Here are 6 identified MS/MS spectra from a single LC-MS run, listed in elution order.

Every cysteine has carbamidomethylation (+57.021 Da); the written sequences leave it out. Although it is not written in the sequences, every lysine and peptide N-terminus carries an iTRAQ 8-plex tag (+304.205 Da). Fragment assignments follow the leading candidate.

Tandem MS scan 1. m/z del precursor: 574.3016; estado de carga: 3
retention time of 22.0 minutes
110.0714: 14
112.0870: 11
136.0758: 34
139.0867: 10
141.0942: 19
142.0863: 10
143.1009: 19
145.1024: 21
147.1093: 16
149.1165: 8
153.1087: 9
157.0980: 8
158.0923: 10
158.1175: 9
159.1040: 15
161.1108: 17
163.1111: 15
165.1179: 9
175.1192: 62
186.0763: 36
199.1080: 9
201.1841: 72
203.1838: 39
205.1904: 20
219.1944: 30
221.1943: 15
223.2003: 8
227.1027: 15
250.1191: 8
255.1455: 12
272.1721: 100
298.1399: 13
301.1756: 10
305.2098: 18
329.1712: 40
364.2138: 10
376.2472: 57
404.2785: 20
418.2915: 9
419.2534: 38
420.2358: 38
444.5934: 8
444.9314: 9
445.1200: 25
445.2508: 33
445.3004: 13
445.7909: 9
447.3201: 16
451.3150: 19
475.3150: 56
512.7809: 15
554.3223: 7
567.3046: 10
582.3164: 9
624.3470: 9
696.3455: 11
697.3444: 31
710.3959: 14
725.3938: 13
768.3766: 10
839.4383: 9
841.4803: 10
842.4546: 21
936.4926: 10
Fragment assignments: 112.0870 is imm(R-NH3), 136.0758 is imm(Y), 158.0923 is y(1)-NH3, 175.1192 is y(1), 255.1455 is y(2)-NH3, 272.1721 is y(2), 298.1399 is internal APE, 305.2098 is whole tag, 364.2138 is y(6)++, 419.2534 is b(1), 512.7809 is y(9)++, 554.3223 is a(2), 582.3164 is b(2), 697.3444 is b(3), 710.3959 is y(6)-NH3, 768.3766 is b(4), 839.4383 is y(7)-NH3, 936.4926 is y(8)-NH3
Peptide candidates:
  NYDAPEAVREPR	99%
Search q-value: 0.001
Observed mass: 1719.883 Da

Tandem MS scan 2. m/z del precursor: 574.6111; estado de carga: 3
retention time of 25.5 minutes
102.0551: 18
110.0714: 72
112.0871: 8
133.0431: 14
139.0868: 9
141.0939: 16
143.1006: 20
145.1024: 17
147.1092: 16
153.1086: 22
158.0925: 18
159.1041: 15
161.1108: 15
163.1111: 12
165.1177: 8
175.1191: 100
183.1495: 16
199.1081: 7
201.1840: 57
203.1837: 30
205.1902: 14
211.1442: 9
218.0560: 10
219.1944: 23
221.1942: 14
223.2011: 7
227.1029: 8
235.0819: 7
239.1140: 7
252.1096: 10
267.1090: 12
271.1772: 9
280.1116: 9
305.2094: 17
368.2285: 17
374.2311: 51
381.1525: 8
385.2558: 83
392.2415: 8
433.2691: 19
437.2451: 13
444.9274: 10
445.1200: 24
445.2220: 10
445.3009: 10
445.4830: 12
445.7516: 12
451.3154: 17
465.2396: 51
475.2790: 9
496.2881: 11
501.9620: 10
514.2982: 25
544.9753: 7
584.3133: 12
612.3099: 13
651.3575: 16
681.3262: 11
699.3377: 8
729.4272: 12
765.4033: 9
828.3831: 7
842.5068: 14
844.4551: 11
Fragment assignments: 102.0551 is imm(E), 110.0714 is imm(H), 112.0871 is imm(R-NH3), 133.0431 is imm(C(cam)), 158.0925 is y(1)-NH3, 175.1191 is y(1), 183.1495 is internal PL-CO, 199.1081 is internal EP-CO, 211.1442 is internal PL, 227.1029 is internal EP, 239.1140 is internal HE-CO, 252.1096 is internal NH, 267.1090 is internal HE, 271.1772 is y(2)-NH3, 305.2094 is whole tag, 368.2285 is y(3)-NH3, 381.1525 is internal ENH, 385.2558 is y(3), 437.2451 is a(1), 465.2396 is b(1), 496.2881 is y(4)-H2O, 514.2982 is y(4), 584.3133 is a(2), 612.3099 is b(2), 651.3575 is y(5), 681.3262 is b(3)-H2O, 699.3377 is b(3), 765.4033 is y(6), 828.3831 is b(4)
Peptide candidates:
  CFSEENHEPLR	99%
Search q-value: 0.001
Observed mass: 1720.811 Da

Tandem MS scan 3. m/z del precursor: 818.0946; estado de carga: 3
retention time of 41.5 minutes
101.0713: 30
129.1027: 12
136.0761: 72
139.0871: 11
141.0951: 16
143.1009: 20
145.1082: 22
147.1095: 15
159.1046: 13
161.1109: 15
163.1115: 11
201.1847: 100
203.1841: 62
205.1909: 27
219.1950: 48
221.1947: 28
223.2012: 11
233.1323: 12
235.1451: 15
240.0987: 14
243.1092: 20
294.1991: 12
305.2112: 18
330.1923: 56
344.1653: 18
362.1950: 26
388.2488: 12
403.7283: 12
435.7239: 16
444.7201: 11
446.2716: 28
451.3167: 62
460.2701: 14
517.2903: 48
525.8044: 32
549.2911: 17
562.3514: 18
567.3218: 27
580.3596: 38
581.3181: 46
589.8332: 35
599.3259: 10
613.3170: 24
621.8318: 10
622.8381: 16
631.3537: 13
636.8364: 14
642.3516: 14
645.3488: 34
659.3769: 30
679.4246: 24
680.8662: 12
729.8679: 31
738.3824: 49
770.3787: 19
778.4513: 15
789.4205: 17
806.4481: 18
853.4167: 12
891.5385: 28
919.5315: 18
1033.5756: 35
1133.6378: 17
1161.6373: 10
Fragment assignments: 101.0713 is imm(Q), 136.0761 is imm(Y), 305.2112 is whole tag, 362.1950 is b(3)++, 435.7239 is b(4)++, 451.3167 is y(1), 549.2911 is b(6)++, 562.3514 is y(2)-H2O, 580.3596 is y(2), 613.3170 is b(7)++, 659.3769 is b(3)-CH4SO, 679.4246 is y(3), 770.3787 is b(10)++, 806.4481 is b(4)-CH4SO, 853.4167 is b(4)-NH3, 919.5315 is b(5)-CH4SO, 1033.5756 is b(6)-CH4SO, 1161.6373 is b(7)-CH4SO
Peptide candidates:
  M[+15.9949]RDFINQQADAYVEK	99%
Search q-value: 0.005
Observed mass: 2451.262 Da

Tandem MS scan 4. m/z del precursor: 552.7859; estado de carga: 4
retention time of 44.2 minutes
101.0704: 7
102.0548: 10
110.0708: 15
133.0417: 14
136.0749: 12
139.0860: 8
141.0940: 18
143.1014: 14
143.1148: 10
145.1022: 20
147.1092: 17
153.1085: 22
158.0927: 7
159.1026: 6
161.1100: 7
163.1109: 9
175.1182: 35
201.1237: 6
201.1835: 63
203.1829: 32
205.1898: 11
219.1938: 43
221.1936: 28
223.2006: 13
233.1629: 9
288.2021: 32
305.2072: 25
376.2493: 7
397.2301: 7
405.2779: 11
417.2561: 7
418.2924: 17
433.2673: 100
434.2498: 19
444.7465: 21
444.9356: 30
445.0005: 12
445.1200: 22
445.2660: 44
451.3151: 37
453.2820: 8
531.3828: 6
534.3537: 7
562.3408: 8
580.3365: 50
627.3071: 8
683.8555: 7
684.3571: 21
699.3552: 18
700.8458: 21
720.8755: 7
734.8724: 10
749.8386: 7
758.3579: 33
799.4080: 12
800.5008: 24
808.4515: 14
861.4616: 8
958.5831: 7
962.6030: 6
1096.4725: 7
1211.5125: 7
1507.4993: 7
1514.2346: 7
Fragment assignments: 101.0704 is imm(Q), 102.0548 is imm(E), 133.0417 is imm(C(cam)), 305.2072 is whole tag, 405.2779 is a(1), 433.2673 is b(1), 451.3151 is y(1), 562.3408 is y(2)-H2O, 580.3365 is b(2), 627.3071 is y(8)++, 699.3552 is b(9)++, 700.8458 is y(9)++, 734.8724 is b(10)++, 749.8386 is y(10)-NH3++, 758.3579 is y(10)++, 808.4515 is b(4)
Peptide candidates:
  QFLDFGRDNACEK	99%
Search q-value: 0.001
Observed mass: 2207.114 Da

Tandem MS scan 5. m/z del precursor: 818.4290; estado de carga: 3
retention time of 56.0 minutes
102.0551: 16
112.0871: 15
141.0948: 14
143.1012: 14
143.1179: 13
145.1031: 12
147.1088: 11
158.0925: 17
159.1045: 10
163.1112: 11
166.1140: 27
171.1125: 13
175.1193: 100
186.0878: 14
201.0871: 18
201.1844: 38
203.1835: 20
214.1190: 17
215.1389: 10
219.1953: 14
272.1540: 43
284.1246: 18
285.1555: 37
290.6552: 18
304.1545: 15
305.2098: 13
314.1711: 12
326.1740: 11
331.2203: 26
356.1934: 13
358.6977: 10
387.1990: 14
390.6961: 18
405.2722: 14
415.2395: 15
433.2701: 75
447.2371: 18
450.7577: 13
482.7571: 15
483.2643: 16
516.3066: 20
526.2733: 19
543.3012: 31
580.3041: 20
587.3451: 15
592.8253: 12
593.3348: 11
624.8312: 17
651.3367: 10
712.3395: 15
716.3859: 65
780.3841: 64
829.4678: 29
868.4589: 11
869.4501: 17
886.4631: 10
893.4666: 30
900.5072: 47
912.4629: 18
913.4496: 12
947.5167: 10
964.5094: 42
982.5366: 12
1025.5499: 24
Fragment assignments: 102.0551 is imm(E), 112.0871 is imm(R-NH3), 158.0925 is y(1)-NH3, 166.1140 is y(2)++, 175.1193 is y(1), 272.1540 is y(4)-CH4SO++, 285.1555 is internal AVN, 304.1545 is y(4)++, 305.2098 is whole tag, 314.1711 is internal AEI, 331.2203 is y(2), 356.1934 is internal AVNA, 405.2722 is a(1), 433.2701 is b(1), 516.3066 is b(2)-CH4SO, 543.3012 is y(4)-CH4SO, 580.3041 is b(2), 587.3451 is b(3)-CH4SO, 651.3367 is b(3), 716.3859 is b(4)-CH4SO, 780.3841 is b(4), 829.4678 is b(5)-CH4SO, 893.4666 is b(5), 900.5072 is b(6)-CH4SO, 964.5094 is b(6)
Peptide candidates:
  QM[+15.9949]AEIAVNAVLTVADM[+15.9949]ERR	99%
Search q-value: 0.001
Observed mass: 2452.265 Da

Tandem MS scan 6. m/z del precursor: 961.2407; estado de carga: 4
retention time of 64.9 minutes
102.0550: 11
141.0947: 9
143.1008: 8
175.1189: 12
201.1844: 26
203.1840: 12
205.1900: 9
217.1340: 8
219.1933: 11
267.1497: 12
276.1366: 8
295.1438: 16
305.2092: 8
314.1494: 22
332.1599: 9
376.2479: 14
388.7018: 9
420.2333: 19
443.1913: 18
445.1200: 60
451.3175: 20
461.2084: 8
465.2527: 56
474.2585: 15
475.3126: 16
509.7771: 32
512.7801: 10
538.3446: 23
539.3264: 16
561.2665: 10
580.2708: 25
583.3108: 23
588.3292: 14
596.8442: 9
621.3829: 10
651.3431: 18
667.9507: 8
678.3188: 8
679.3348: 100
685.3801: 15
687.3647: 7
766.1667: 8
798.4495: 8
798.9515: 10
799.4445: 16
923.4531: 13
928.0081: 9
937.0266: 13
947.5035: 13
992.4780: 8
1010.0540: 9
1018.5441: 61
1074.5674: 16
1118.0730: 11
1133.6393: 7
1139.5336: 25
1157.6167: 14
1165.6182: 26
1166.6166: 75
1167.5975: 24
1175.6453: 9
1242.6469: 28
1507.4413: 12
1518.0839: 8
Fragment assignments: 102.0550 is imm(E), 175.1189 is y(1), 276.1366 is internal GAF, 305.2092 is whole tag, 314.1494 is internal PFS-H2O, 332.1599 is internal PFS, 420.2333 is b(1), 461.2084 is internal PFSE, 539.3264 is y(5), 580.2708 is b(2), 588.3292 is y(11)-NH3++, 596.8442 is y(11)++, 651.3431 is a(3), 679.3348 is b(3), 798.9515 is y(15)++, 799.4445 is y(15)++ isotope, 923.4531 is b(5), 928.0081 is y(17)-NH3++, 992.4780 is b(6)-H2O, 1010.0540 is y(18)++, 1139.5336 is b(7), 1157.6167 is y(22)-NH3++, 1175.6453 is y(11)-NH3
Peptide candidates:
  DCVPFSELASTPSGAFFQGISFPEISARPPLGR	90%
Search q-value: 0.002
Observed mass: 3840.934 Da

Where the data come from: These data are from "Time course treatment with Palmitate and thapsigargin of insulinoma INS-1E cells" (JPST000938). The sample was sourced from Rattus rattus. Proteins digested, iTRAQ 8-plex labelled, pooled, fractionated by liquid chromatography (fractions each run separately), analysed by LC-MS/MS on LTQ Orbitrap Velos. Experimental condition: material: INS-1E insulinoma cells; strain: INS-1E. For digestion, trypsin was used. The mass spectrometer used was LTQ Orbitrap Velos, with HCD as the fragmentation method.